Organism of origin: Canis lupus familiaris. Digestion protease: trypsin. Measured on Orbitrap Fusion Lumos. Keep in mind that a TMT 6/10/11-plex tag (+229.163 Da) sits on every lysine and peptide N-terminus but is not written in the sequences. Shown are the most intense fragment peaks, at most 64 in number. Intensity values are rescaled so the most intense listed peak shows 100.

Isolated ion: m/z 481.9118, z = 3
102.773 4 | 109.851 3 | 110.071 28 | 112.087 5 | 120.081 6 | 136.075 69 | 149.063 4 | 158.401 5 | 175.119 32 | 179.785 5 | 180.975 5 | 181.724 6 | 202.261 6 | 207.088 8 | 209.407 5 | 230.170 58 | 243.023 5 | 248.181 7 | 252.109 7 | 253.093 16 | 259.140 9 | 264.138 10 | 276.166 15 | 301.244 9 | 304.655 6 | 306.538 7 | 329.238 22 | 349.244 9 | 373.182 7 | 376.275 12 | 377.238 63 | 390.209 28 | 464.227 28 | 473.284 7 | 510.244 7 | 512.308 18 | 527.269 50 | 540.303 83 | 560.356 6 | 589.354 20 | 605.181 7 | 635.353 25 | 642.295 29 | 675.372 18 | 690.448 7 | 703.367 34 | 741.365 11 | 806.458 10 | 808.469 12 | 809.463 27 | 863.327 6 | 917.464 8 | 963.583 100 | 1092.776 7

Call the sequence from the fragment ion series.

Taking the precursor at m/z 481.9118 with its charge of 3+, we get a neutral mass of 1442.714 Da.

The y ions, taken from the C-terminus, build up from water plus a proton (19.018):
y1 175.119: +156.101 = R
y2 276.166: +101.047 = T
y3 390.209: +114.043 = N
y4 527.269: +137.060 = H
y5 642.295: +115.026 = D
y6 741.365: +99.070 = V
MH+ - last y ion: 702.36 = an unassigned stretch

b ladder, read from the N-terminal end, beginning with a proton (1.007):
b1 377.238: +376.231 = F with the terminal +229.16
b2 540.303: +163.065 = Y
b3 703.367: +163.064 = Y
b5 917.464: +214.097 = possibly D + V (order not shown)

Record: peptide FYYVDHNTR, matched; mass 1442.715 Da, calculated.

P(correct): 0.99
Peak annotations:
110.07 imm H
112.09 imm R-NH3
120.08 imm F
136.08 imm Y
175.12 y1
230.17 tag ion
252.11 HN internal
253.09 DH internal
259.14 y2-NH3
264.14 y4²⁺
276.17 y2
349.24 a1
373.18 y3-NH3
377.24 b1
390.21 y3
510.24 y4-NH3
512.31 a2
527.27 y4
540.30 b2
642.30 y5
675.37 a3
703.37 b3
741.37 y6
917.46 b5